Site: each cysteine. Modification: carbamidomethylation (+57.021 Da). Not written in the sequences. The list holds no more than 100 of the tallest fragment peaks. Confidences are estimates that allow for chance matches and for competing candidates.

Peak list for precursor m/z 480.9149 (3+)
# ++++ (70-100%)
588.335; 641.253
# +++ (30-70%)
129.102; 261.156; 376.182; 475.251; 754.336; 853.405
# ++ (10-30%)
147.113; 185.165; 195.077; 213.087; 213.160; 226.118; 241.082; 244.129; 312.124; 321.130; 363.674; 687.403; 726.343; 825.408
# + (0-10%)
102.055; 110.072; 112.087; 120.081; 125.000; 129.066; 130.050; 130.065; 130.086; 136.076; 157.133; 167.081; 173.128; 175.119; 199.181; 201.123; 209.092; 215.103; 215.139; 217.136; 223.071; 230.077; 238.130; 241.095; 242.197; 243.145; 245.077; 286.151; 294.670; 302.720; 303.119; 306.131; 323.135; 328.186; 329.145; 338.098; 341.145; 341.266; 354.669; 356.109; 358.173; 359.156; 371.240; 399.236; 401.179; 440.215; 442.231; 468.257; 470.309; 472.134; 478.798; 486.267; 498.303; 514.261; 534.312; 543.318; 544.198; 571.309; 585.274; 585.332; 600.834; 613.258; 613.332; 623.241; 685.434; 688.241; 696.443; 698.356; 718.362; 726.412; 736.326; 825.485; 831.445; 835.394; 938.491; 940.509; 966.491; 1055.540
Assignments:
147.11  y1 +K
261.16  y2 +N
376.18  y3 +D
475.25  y4 +V
238.13  y4^2+
588.34  y5 +L
294.67  y5^2+
687.40  y6 +V
478.80  y8^2+ +RI
543.32  y9^2+ +E
600.83  y10^2+ +D
241.08  b2 +(pyro)-QE
356.11  b3 +D
641.25  b5 +ER
321.13  b5^2+
754.34  b6 +I
853.41  b7 +V
966.49  b8 +L
129.10  y1-H2O
130.09  y1-NH3
243.15  y2-H2O
244.13  y2-NH3
358.17  y3-H2O
359.16  y3-NH3
571.31  y5-NH3
534.31  y9-H2O^2+
223.07  b2-H2O
338.10  b3-H2O
623.24  b5-H2O
312.12  b5-H2O^2+
736.33  b6-H2O
835.39  b7-H2O
213.09  a2
613.26  a5
726.34  a6
825.41  a7
938.49  a8
185.17  IV-CO internal
213.16  IV internal
215.10  VD internal
230.08  DN internal
245.08  ED internal
286.15  ER internal
328.19  LVD internal
329.15  VDN internal
399.24  ERI internal
401.18  DER internal
442.23  LVDN internal
498.30  ERIV internal
514.26  DERI internal
102.06  imm. E
112.09  imm. R-NH3
Top candidate: (pyro)-QEDERIVLVDNK (confidence 0.99)
Modified residues: cyclisation to pyroglutamate on the N-terminus
Calculated monoisotopic mass: 1439.7256 Da
Protein match: Immunoglobulin J chain (JCHAIN, P01591)
Residues whose order the peaks leave open: Q1-E2

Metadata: Organism of origin: Homo sapiens. For these spectra the fragmentation method was HCD.